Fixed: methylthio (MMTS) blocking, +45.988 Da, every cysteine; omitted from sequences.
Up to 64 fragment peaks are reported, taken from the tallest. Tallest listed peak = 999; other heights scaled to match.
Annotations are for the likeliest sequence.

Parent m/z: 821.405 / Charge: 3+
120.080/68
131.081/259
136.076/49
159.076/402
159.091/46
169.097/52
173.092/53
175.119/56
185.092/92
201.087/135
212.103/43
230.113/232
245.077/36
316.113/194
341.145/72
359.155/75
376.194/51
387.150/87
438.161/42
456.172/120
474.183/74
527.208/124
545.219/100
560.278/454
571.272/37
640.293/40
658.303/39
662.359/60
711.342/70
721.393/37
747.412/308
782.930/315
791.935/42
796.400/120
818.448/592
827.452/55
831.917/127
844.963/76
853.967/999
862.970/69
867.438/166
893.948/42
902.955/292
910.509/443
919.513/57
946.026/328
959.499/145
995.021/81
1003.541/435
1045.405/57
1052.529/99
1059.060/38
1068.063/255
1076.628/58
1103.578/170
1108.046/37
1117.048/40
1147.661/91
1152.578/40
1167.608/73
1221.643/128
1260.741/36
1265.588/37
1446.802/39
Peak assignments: y1 +R at 175.119 | y4 +GSG at 376.194 | y6 +PS at 560.278 | y12 at 1265.588 | y13++ +R at 711.342 | y15++ +GI at 796.400 | y16++ +A at 831.917 | y17++ +A at 867.438 | y18++ +A at 902.955 | y19++ +L at 959.499 | y20++ +A at 995.021 | y21++ +D at 1052.529 | y22++ +E at 1117.048 | y23++ +A at 1152.578 | b2 +SA at 159.076 | b3 +A at 230.113 | b4 +E at 359.155 | b5 +D at 474.183 | b6 +A at 545.219 | b7 +L at 658.303 | y12-H3PO4 at 1167.608 | y13-H3PO4++ at 662.359 | y15-H3PO4++ at 747.412 | y16-H3PO4++ at 782.930 | y17-H3PO4++ at 818.448 | y18-H3PO4++ at 853.967 | y18-H2O++ at 893.948 | y19-H3PO4++ at 910.509 | y20-H3PO4++ at 946.026 | y21-H3PO4++ at 1003.541 | y22-H3PO4++ at 1068.063 | y22-H2O++ at 1108.046 | y23-H3PO4++ at 1103.578 | b3-H2O at 212.103 | b4-H2O at 341.145 | b5-H2O at 456.172 | b6-H2O at 527.208 | b7-H2O at 640.293 | a2 at 131.081 | internal AE-CO at 173.092 | internal PS at 185.092 | internal AE at 201.087 | internal ED at 245.077 | internal AED at 316.113 | internal AAED at 387.150
Peptide: SAAEDALAAAGIRPSQILS(+79.97)PSGSGR (moderate, 75%) or SAAEDALAAAGIRPS(+79.97)QILSPSGSGR (very weak, 5%) or something unlisted (very weak, 20%)
Precursor neutral mass: 2461.193 Da

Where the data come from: Sample organism: Marchantia polymorpha. Digested with trypsin. Acquisition: HCD on Orbitrap Exploris 480.